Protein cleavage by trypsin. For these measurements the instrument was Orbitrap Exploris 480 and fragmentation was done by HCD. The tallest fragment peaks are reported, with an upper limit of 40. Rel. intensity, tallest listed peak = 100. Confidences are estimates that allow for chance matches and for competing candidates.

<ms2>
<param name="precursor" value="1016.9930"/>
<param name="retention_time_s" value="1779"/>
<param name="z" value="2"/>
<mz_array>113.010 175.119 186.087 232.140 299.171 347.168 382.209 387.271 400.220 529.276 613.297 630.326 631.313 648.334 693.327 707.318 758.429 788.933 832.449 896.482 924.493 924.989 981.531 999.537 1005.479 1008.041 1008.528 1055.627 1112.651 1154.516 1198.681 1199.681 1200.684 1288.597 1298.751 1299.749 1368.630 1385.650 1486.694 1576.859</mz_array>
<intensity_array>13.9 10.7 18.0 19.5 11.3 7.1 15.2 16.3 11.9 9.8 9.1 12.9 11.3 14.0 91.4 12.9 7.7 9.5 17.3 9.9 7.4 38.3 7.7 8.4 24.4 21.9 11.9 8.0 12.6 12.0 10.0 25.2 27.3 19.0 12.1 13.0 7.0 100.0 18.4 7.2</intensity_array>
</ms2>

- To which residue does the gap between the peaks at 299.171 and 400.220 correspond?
  Peak-to-peak difference 101.049; matches threonine (T), residue mass 101.048.

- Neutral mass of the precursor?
  The value is 2031.971 Da, the product of (m/z − 1.00728) and 2.

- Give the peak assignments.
  175.119	y1+
232.140	y2+
347.168	y3+
707.318	y6+
1005.479	y10+
1288.597	y13+
1385.650	y14+
693.327	y14++
1486.694	y15+
186.087	b2+
299.171	b3+
400.220	b4+
648.334	b6+
1368.630	y14-NH3+
382.209	b4-H2O+
529.276	b5-H2O+
630.326	b6-H2O+
631.313	b6-NH3+

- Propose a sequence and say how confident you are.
  ANLTFTPPADGAAVTMQN[Deamidated]GR 0.98

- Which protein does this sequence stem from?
  Isocitrate dehydrogenase [NADP] (Amuc_1880, B2UN83), residues 2 to 21.

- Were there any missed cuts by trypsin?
  No, none.

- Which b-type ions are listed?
  b2, b3, b4 and b6.